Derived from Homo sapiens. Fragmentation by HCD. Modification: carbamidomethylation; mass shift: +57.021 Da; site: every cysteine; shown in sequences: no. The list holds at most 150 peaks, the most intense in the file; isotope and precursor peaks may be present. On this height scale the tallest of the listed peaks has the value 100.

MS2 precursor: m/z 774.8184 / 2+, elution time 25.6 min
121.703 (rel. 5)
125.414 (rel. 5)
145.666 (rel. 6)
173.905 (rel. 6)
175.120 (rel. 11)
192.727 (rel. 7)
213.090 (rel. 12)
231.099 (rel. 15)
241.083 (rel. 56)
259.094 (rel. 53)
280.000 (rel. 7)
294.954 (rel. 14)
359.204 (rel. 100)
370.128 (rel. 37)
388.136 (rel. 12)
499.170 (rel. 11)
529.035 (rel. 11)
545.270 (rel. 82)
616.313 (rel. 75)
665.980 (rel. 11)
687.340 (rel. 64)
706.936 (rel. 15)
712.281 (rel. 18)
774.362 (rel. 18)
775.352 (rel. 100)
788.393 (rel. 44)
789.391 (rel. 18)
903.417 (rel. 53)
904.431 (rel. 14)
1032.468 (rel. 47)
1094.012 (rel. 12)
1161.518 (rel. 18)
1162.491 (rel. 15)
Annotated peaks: y1 = 175.120, y3 = 359.204, y5 = 545.270, y6 = 616.313, y7 = 687.340, y8 = 788.393, y9 = 903.417, y10 = 1032.468, y11 = 1161.518, b2 = 259.094, b3 = 388.136, b2-18 = 241.083, b3-18 = 370.128, b4-18 = 499.170, a2 = 231.099, y8+i = 789.391
Peptide call: EEEEEDTAAGEPSR
Probability: 99%
Other possibilities: none in contention
Mods: none; Theoretical neutral mass: 1547.6223 Da; Intensity explained: 72%; Stretches of unproven order: G10-E11, P12-S13